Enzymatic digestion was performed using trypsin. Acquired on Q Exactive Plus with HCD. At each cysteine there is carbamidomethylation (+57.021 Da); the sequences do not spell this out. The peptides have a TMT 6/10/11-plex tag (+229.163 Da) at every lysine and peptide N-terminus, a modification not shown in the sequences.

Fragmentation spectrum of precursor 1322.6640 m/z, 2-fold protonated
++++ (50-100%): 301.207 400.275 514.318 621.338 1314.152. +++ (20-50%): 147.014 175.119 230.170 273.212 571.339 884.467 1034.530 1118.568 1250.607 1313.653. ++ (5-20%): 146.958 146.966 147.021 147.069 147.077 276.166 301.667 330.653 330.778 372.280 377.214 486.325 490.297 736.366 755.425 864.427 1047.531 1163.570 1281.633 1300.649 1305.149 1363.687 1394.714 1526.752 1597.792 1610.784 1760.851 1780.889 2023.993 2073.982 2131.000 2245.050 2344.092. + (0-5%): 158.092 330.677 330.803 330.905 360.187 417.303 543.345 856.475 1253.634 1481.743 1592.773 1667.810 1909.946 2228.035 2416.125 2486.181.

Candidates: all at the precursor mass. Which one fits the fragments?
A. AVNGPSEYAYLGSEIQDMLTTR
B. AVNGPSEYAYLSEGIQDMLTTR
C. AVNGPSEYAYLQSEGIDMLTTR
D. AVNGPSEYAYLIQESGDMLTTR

Pick B, AVNGPSEYAYLSEGIQDMLTTR.

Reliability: 99%
Ion assignments:
| m/z | ion |
|---|---|
| 158.09 | y1-NH3 |
| 175.12 | y1 |
| 230.17 | intact tag |
| 273.21 | a1 |
| 276.17 | y2 |
| 301.21 | b1 |
| 360.19 | y3-NH3 |
| 372.28 | a2 |
| 377.21 | y3 |
| 400.28 | b2 |
| 486.33 | a3 |
| 490.30 | y4 |
| 514.32 | b3 |
| 543.35 | a4 |
| 571.34 | b4 |
| 621.34 | y5 |
| 736.37 | y6 |
| 755.43 | b6 |
| 856.48 | a7 |
| 864.43 | y7 |
| 884.47 | b7 |
| 1034.53 | y9 |
| 1047.53 | b8 |
| 1118.57 | b9 |
| 1163.57 | y10 |
| 1250.61 | y11 |
| 1253.63 | a10 |
| 1281.63 | b10 |
| 1313.65 | parent-H2O++ |
| 1314.15 | parent-NH3++ |
| 1363.69 | y12 |
| 1394.71 | b11 |
| 1481.74 | b12 |
| 1526.75 | y13 |
| 1592.77 | b13-H2O |
| 1597.79 | y14 |
| 1610.78 | b13 |
| 1667.81 | b14 |
| 1760.85 | y15 |
| 1780.89 | b15 |
| 2023.99 | b17 |
| 2073.98 | y18 |
| 2131.00 | y19 |
| 2228.04 | y20-NH3 |
| 2245.05 | y20 |
| 2344.09 | y21 |